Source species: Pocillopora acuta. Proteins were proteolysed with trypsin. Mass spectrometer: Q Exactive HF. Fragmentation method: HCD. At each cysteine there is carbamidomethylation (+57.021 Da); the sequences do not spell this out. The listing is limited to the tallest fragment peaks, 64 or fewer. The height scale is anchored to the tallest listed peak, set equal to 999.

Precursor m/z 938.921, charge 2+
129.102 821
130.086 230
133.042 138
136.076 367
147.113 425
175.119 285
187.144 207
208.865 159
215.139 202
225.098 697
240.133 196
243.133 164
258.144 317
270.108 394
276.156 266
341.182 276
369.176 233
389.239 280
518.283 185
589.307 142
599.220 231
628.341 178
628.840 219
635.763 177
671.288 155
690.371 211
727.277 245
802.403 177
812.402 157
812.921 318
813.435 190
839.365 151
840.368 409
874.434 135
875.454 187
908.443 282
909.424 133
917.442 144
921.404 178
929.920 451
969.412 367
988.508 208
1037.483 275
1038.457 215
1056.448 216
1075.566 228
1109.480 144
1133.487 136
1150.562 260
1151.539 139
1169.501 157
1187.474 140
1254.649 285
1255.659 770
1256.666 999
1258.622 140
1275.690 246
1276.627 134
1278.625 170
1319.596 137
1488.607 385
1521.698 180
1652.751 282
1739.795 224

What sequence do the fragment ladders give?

The neutral mass calculated from the precursor m/z 938.921 and charge 2+ is 1875.827 Da.

y series, read from the C-terminus, starting from water plus a proton (19.018):
y1 147.113: +128.095 = K
y2 276.156: +129.043 = E
y3 389.239: +113.083 = L/I
y4 518.283: +129.044 = E
y6 690.371: +172.088 = a gap (could be A + T, in either order)
y8 908.443: +218.072 = a gap (could be A + M(+15.99), or M + S, in either order)
y9 1037.483: +129.040 = E
y10 1150.562: +113.079 = L/I
y11 1278.625: +128.063 = Q
y13 1521.698: +243.073 = a gap (could be D + Q, or E + N, in either order)
y14 1652.751: +131.053 = M
y15 1739.795: +87.044 = S
End of the y ladder to MH+: 137.04 = H

Reading the b ions from the N-terminus, with a proton (1.007) as the start:
b2 225.098: +224.091 = a gap (could be H + S, in either order)
b(n) 599.220: +374.122 = residues left unassigned
b(n) 727.277: +128.057 = Q
b(n) 840.368: +113.091 = L/I
b(n) 969.412: +129.044 = E
b(n) 1056.448: +87.036 = S
b(n) 1187.474: +131.026 = M
b(n) 1488.607: +301.133 = residues left unassigned
Last b -> MH+ - H2O (whole peptide): 370.22 = residues left unassigned

These singly charged ions give only part of the sequence: HSM[243.073]QLESM[172.088]ELEK. L is written for L/I.

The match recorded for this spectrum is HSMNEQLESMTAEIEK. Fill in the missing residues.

243.073 = NE (calculated 243.086)
172.088 = TA (calculated 172.085)
Whole peptide: calculated 1875.834 Da, measured 1875.827.

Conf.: almost certain
Annotation:
y1: 147.113
y2: 276.156
y3: 389.239
y4: 518.283
y6: 690.371
y8: 908.443
y9: 1037.483
y10: 1150.562
y11: 1278.625
y13: 1521.698
y14: 1652.751
y15: 1739.795
b2: 225.098
b5: 599.220
b6: 727.277
b7: 840.368
b8: 969.412
b9: 1056.448
b10: 1187.474
b13: 1488.607
y1-H2O: 129.102
y1-NH3: 130.086
y2-H2O: 258.144
b11-H2O++: 635.763
b12-H2O++: 671.288
p-H2O++: 929.920
int LE-CO: 215.139
int LE: 243.133